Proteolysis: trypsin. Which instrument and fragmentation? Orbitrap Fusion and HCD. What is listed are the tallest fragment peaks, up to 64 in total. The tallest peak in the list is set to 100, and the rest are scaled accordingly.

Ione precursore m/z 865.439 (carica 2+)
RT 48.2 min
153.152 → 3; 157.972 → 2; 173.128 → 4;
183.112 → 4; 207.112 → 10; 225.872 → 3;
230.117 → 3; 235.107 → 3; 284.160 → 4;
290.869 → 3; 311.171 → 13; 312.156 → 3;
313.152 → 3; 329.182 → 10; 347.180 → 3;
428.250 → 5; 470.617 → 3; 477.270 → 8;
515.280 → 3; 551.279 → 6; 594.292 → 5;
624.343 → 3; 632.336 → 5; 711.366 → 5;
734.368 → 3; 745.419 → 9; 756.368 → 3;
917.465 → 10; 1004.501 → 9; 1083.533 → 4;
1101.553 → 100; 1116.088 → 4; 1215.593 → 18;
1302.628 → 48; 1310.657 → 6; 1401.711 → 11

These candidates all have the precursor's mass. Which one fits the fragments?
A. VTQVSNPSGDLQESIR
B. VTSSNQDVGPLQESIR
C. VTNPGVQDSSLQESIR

A
b and y ions matched to peaks: 11 for A, 2 for B and 2 for C.

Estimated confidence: 99%
Identified fragments:
a(2): 173.128
b(2)-H2O: 183.112
b(3)-H2O: 311.171
b(3)-NH3: 312.156
b(3): 329.182
b(4): 428.250
b(5): 515.280
y(10)²⁺: 551.279
y(5): 632.336
y(6): 745.419
y(14)-H2O²⁺: 756.368
y(8): 917.465
y(9): 1004.501
y(10)-H2O: 1083.533
y(10): 1101.553
y(11): 1215.593
y(12): 1302.628